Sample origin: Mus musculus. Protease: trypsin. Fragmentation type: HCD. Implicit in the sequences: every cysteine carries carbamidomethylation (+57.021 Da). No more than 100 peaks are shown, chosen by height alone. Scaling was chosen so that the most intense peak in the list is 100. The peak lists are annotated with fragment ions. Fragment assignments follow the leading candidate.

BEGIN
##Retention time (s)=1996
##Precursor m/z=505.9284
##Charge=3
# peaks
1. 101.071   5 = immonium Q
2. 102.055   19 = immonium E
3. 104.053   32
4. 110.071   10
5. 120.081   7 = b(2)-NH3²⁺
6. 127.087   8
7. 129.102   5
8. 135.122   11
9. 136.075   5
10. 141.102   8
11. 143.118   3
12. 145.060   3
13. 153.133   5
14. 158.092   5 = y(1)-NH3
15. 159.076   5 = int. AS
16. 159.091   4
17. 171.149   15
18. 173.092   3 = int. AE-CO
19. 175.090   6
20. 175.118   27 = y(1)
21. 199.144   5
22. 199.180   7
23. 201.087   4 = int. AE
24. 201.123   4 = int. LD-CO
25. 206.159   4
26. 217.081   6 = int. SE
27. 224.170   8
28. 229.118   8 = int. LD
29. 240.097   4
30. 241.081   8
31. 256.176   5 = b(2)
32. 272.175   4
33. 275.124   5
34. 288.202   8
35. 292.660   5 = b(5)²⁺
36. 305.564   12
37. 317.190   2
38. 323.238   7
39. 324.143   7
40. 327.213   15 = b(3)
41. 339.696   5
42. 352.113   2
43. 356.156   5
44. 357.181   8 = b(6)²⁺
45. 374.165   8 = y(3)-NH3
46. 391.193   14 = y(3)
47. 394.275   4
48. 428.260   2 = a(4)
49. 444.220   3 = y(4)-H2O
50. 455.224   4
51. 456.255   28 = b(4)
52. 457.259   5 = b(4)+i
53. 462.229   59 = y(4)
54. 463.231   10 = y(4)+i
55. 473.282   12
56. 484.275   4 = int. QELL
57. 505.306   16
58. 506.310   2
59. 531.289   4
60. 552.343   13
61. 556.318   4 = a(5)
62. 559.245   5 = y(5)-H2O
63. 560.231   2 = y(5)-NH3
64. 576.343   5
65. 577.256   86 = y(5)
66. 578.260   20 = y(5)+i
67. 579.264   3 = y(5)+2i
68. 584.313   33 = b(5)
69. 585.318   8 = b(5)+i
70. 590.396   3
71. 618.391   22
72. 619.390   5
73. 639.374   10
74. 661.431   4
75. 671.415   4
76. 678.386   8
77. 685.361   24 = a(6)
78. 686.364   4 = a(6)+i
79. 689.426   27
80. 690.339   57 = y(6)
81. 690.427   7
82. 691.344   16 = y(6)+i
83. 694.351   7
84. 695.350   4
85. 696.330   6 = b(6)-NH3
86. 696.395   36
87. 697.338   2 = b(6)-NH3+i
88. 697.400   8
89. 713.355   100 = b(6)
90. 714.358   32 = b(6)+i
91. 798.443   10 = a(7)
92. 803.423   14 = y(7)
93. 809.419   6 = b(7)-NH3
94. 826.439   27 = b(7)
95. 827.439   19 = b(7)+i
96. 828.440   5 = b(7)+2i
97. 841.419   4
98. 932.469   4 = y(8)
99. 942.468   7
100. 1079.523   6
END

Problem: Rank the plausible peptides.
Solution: RVAEQELLDASER
Confidence in the match: 99%

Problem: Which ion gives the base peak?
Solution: m/z 713.355 represents b(6), namely the first 6 residues (RVAEQE), charge 1+.

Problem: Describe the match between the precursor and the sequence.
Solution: Error in ppm: -3.6 (calculated m/z 505.9302).

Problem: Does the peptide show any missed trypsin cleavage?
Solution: The number of missed sites is 1: after R1.